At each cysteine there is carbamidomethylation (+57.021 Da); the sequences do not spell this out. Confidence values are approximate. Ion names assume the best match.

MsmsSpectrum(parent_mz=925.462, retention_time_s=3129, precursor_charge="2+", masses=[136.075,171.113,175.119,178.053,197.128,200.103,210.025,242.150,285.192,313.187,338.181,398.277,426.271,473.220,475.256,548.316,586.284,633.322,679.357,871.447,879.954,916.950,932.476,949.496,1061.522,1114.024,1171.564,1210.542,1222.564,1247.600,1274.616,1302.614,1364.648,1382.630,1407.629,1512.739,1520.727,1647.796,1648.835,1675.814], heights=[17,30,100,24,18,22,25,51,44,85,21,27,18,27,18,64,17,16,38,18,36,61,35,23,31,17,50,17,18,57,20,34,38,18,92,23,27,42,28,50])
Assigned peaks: 136.075 -> imm. Y | 171.113 -> b2 | 175.119 -> y1 | 200.103 -> GAA internal | 242.150 -> b3 | 285.192 -> a4 | 313.187 -> b4 | 338.181 -> y2 | 398.277 -> a5 | 426.271 -> b5 | 475.256 -> y7^2 | 548.316 -> y4 | 586.284 -> b10^2 | 679.357 -> y5 | 916.950 -> prec-17^2 | 932.476 -> y7-17 | 949.496 -> y7 | 1061.522 -> y8-17 | 1171.564 -> b10 | 1247.600 -> y9-17 | 1274.616 -> a11 | 1302.614 -> b11 | 1382.630 -> b12-17 | 1407.629 -> y10-17 | 1512.739 -> b13 | 1520.727 -> y11-17 | 1675.814 -> b14
Matches: {"LGAAICWENRMPLYR": "low", "IGAAICWENRMPLYR": "low"}
I/L variants: identical fragment masses.

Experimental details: Sample origin: Arabidopsis thaliana. 2-week-old seedlings ground in liquid nitrogen, extracted in SPII+ buffer, anti-FLAG M2 or RFP-trap magnetic bead IP; digested peptides run on an Ultimate 3000 nanoLC with a 90 min gradient on a Q Exactive; Proteome Discoverer search against Araport11. Recorded for this sample: strain: Col-0; material: seedlings; time: 2 weeks old. Enzymatic digestion was performed using trypsin. Setup: Q Exactive, HCD.